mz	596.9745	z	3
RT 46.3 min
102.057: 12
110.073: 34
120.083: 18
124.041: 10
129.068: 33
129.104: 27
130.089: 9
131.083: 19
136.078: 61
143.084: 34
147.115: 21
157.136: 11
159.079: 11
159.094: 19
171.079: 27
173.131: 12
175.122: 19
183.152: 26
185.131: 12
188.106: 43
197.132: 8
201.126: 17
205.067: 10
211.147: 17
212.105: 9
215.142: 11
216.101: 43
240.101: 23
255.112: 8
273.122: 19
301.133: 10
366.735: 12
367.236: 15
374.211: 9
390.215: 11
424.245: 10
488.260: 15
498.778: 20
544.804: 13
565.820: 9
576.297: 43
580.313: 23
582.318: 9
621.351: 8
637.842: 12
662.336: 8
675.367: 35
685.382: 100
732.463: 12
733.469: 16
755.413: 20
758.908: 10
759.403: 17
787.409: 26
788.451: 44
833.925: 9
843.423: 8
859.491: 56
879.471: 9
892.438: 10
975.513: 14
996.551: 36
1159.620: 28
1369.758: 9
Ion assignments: 685.382: y11^2+, 136.078: Imm-Y, 859.491: y7, 788.451: y6, 216.101: b2, 188.106: a2, 576.297: y4, 996.551: y8, 675.367: y5, 110.073: Imm-H, 1159.620: y9, 183.152: internal PI-CO, 787.409: y13^2+, 580.313: y9^2+, 498.778: y8^2+, 755.413: y13-CH4SO^2+, 131.083: internal TG-CO, 159.094: Imm-W, 175.122: y1, 273.122: b3, 759.403: y12^2+ isotope, 211.147: internal PI, 185.131: internal AL, 157.136: internal AL-CO, 390.215: y3, 159.079: internal TG, 205.067: internal GM[+15.9949], 758.908: y12^2+, 301.133: internal YH, 1369.758: y11, 374.211: internal PIY, 255.112: b3-H2O
Possible sequences: {"NTGM[+15.9949]PIYHALVWQSR": 0.99}
Modifications: oxidation on M4; Precursor mass error: +13.4 ppm; Backbone bonds with an ion: 11 of 14; Neutral mass: 1787.902 Da

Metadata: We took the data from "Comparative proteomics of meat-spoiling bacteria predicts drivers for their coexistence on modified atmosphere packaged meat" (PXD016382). The sample: material: bacterial cells; medium: meat simulation medium; time: exponential growth phase. Proteins were cut into peptides with trypsin. Fragment spectra were generated by HCD and measured on Q Exactive HF-X.